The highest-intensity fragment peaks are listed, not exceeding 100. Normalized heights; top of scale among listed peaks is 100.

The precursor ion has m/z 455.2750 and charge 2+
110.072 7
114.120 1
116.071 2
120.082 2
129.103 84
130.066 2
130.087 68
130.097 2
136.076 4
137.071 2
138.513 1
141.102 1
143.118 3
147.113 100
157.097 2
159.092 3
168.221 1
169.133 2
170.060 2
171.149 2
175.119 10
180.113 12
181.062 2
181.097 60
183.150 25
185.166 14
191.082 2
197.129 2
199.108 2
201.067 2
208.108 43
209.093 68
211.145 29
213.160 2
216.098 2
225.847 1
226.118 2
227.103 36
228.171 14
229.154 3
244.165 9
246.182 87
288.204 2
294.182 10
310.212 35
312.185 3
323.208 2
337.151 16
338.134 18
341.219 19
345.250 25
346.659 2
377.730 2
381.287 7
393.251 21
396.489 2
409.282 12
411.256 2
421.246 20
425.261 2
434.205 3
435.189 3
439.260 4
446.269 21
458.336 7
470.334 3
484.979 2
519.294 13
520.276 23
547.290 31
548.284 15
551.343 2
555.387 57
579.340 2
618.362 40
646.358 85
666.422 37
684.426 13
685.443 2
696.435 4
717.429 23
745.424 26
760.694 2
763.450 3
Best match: QPEPLVVK
Probability: 99%
Close rivals: none in contention
Modified residues: none
Chemical formula: C42H72N10O12
Theoretical neutral mass: 908.5331 Da
Precursor mass error: +2.6 ppm
Matched intensity: 72%
Backbone bonds with an ion: 6 of 7
From protein: Methanethiol oxidase (SELENBP1, Q13228)
Organism: Homo sapiens
Measured neutral mass: 908.535 Da
Order not fixed by the main ion series: Q1-P2
Ion assignments:
147.113: y1
246.182: y2
345.250: y3
458.336: y4
555.387: y5
684.426: y6
226.118: b2
129.103: y1-18
130.087: y1-17
228.171: y2-18
229.154: y2-17
666.422: y6-18
208.108: b2-18
209.093: b2-17
337.151: b3-18
338.134: b3-17
434.205: b4-18
435.189: b4-17
547.290: b5-18
646.358: b6-18
745.424: b7-18
446.269: precursor-18^2+
183.150: int PL-28
185.166: int LV-28
199.108: int PE-28
211.145: int PL
213.160: int LV
227.103: int PE
310.212: int PLV
409.282: int PLVV

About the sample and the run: The sample analysed here came from Homo sapiens. The experiment used HCD for fragmentation.